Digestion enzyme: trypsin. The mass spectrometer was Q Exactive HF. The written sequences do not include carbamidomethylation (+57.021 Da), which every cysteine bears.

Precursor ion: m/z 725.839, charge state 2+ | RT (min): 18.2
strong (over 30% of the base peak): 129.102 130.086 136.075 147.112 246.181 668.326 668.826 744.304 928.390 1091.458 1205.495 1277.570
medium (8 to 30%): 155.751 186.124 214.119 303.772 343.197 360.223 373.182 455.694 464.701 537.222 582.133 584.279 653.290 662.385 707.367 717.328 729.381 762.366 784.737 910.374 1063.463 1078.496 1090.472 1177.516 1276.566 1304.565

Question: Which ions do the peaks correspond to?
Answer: 147.112 [y(1)], 246.181 [y(2)], 360.223 [y(3)], 707.367 [y(6)], 1078.496 [y(9)], 668.326 [y(11)++], 373.182 [b(3)], 584.279 [b(5)], 744.304 [b(6)], 928.390 [b(8)], 464.701 [b(8)++], 1091.458 [b(9)], 1205.495 [b(10)], 1304.565 [b(11)], 129.102 [y(1)-H2O], 130.086 [y(1)-NH3], 343.197 [y(3)-NH3], 910.374 [b(8)-H2O], 455.694 [b(8)-H2O++], 537.222 [b(9)-H2O++], 1063.463 [a(9)], 1276.566 [a(11)], 717.328 [precursor-NH3++], 186.124 [internal NV-CO], 214.119 [internal NV], 136.075 [immonium Y], 668.826 [y(11)++ isotope], 1277.570 [a(11) isotope]

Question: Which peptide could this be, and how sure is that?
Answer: DTRPNCPSYNVK (very strong)

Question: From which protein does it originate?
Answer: Hemicentin-1-like (LOC116296164, A0A6P8I5H0, Actinia tenebrosa), residues 141 to 152 (not unique: other genes encoding it, 1).